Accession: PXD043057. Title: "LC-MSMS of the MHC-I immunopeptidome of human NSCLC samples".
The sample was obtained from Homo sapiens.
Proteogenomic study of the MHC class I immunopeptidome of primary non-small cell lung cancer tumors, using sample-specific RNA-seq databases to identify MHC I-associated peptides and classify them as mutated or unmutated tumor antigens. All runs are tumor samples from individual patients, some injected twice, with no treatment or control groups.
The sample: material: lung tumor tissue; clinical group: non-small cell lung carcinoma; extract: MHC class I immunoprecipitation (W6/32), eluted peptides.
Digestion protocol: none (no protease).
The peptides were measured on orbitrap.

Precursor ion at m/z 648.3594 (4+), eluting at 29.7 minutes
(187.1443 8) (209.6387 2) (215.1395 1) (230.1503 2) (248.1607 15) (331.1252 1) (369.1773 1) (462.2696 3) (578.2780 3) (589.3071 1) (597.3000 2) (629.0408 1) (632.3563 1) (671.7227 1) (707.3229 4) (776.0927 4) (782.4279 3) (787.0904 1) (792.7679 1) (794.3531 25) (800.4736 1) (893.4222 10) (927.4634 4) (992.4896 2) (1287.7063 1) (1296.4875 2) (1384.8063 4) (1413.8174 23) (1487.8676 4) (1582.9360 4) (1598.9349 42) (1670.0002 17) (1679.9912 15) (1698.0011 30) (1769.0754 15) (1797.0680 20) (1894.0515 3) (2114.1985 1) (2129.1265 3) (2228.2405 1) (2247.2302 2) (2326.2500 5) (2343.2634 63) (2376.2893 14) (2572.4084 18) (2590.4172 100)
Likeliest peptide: TIQKTTTRRIVDGKVVSETNDTK
P(correct): 0.90
Modifications: none; Formula: C108H192N34O39; Calculated monoisotopic mass: 2589.4086 Da
Peak identities: 187.1443 [a2]; 215.1395 [b2]; 230.1503 [y2-18]; 248.1607 [y2]; 331.1252 [internal-TND]; 578.2780 [y5]; 589.3071 [y11^2+]; 671.7227 [b18^3+]; 707.3229 [y6]; 792.7679 [y21^3+]; 794.3531 [y7]; 893.4222 [y8]; 992.4896 [y9]; 1413.8174 [b12]; 1598.9349 [b14]; 1670.0002 [a15]; 1679.9912 [b15-18]; 1698.0011 [b15]; 1769.0754 [a16]; 1797.0680 [b16]; 2114.1985 [b19]; 2228.2405 [b20]; 2326.2500 [b21-17]; 2343.2634 [b21]; 2376.2893 [y21]; 2590.4172 [precursor]